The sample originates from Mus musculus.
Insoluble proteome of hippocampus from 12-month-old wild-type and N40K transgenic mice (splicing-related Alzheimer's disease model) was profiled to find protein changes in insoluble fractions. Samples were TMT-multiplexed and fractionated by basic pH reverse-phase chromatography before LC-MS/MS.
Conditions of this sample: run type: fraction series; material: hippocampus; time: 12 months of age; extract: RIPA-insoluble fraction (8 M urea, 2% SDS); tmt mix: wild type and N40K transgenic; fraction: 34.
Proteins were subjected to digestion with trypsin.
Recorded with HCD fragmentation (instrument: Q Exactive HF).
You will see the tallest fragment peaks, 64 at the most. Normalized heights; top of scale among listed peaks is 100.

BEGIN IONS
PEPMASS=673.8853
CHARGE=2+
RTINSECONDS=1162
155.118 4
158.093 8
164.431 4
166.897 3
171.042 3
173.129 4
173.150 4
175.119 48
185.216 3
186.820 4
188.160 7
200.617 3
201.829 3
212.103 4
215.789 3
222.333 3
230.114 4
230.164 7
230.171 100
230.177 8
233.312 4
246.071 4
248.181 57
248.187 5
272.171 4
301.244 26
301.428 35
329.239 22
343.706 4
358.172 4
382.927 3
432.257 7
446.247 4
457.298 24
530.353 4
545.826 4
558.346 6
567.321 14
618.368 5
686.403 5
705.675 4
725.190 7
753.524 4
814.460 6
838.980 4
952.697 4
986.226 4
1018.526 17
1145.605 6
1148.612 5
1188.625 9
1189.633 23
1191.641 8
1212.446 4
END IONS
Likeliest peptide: [TMT6plex]-VQTQQTGTVR 0.99
Molecular formula: C53[13C]4H100N17[15N]O19 | Mass error: +3.2 ppm | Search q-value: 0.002 | Taxon: Mus musculus | Precursor neutral mass: 1345.756 Da
Peak annotations: 175.12 is y1 | 432.26 is y4 | 1018.53 is y9 | 329.24 is b1 | 457.30 is b2 | 558.35 is b3 | 686.40 is b4 | 814.46 is b5 | 158.09 is y1-17 | 301.24 is a1 | 530.35 is a3 | 358.17 is internal QTQ | 230.17 is whole tag